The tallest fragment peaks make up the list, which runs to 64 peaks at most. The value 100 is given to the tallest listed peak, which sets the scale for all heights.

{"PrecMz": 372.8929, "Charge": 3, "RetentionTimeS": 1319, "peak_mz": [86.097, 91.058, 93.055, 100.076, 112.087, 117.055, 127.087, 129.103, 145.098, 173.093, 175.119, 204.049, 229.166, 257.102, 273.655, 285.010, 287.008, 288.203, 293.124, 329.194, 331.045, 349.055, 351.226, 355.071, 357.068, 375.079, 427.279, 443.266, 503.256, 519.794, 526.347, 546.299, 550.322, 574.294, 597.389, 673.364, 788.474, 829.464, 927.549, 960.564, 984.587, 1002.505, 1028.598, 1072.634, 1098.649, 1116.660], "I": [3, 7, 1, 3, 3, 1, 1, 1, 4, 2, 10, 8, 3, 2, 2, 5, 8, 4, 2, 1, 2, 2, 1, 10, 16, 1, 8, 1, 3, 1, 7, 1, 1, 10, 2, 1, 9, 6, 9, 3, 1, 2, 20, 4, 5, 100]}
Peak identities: 175.119 [y1 +R], 288.203 [y2 +L], 351.226 [y6++], 788.474 [y7 +S], 173.093 [b2 +AT], 329.194 [b3 +R], 503.256 [b5 +SS], 574.294 [b6 +A], 673.364 [b7 +V], 829.464 [b8 +R], 427.279 [y3-NH3], 526.347 [y4-NH3], 597.389 [y5-NH3], 927.549 [y8-NH3], 1028.598 [y9-NH3], 145.098 [a2], 546.299 [a6], 1116.660 [p], 86.097 [imm. L/I], 112.087 [imm. R-NH3]
Candidates:
  ATRSSAVRLR | 0.99
Modified residues: none; Precursor error: +4.1 ppm; Backbone bonds with an ion: 8 of 9; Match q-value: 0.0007; Protein's organism: Homo sapiens; Residues the ladder does not order: A1-T2

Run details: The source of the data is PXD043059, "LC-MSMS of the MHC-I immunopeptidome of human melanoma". The sample is from Homo sapiens. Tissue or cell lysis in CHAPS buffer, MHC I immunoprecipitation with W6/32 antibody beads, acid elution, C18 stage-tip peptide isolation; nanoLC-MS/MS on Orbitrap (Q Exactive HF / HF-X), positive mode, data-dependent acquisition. The sample: extract: MHC class I immunoprecipitated peptides. Was there a digestion step? No, the peptides were measured without protease treatment.